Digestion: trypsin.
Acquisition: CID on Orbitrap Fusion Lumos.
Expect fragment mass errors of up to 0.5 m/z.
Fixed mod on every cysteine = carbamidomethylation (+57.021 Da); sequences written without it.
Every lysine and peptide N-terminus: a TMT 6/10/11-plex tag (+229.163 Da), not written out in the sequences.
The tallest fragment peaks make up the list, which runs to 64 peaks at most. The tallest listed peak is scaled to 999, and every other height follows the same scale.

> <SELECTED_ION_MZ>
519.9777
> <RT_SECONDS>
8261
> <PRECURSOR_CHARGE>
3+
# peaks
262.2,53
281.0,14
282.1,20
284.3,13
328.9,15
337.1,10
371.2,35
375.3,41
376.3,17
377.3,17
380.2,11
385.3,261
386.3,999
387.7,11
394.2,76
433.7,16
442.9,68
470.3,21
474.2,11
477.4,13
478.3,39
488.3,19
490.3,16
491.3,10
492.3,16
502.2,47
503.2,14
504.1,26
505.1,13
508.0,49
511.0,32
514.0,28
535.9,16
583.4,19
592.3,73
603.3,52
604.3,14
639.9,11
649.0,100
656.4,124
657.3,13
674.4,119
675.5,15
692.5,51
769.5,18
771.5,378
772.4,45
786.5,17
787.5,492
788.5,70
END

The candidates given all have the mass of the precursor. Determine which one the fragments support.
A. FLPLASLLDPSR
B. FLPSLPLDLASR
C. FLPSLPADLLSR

C - FLPSLPADLLSR.

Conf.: high
Explained peaks:
- 386.3: y_7^2
- 787.5: b_5
- 771.5: y_7
- 385.3: b_5-H2O^2
- 656.4: b_4-H2O or y_6-H2O
- 674.4: y_6 or b_4
- 649.0: b_10^2
- 592.3: b_9^2
- 788.5: b_5 isotope
- 262.2: y_2
- 603.3: y_5
- 692.5: b_11^2
- 772.4: y_7 isotope
- 375.3: y_3
- 470.3: y_4-H2O
- 604.3: y_5 isotope